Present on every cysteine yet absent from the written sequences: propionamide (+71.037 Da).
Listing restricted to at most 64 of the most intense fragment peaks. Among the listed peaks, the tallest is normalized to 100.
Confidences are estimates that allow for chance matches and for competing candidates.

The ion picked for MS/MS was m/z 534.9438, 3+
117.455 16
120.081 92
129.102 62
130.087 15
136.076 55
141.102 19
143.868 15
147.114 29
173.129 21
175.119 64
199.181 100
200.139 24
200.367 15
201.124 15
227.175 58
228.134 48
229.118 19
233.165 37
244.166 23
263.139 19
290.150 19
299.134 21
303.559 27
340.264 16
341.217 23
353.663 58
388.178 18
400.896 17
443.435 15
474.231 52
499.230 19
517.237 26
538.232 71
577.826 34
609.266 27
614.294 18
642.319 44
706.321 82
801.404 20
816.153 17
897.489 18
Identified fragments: y1 = 175.119, a2 = 199.181, b2 = 227.175, y2 = 290.150, b3 = 340.264, internal-LLN = 341.217, y6^2 = 353.663, y4-CH4SO = 474.231, y4 = 538.232, y5 = 609.266, y6-CH4SO = 642.319, y6 = 706.321, b8 = 897.489
Sequence: LLLNLSENPAM(+15.99)TDR
Assignment confidence: very high, 99%
Alternative assignments: none found
PTMs: oxidation on M11; Precursor mass error: +0.8 ppm; Share of listed intensity explained: 46%; Bond coverage: 7 of 13; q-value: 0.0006; From protein: Armadillo repeat containing 10 (ARMC10, A0ABI0NM64); Residues the ladder does not order: N4-N8, M11-T12

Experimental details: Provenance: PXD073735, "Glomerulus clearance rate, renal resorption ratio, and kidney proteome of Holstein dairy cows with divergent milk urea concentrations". The sample was sourced from Bos taurus. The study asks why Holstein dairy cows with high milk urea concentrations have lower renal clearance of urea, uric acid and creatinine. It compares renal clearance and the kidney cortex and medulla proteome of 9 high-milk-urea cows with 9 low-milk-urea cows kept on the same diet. The sample: strain: German Holstein; material: kidney cortex and medulla; medium: total mixed ration, 15% crude protein. The proteins were cleaved with trypsin. Instrument | Q Exactive HF.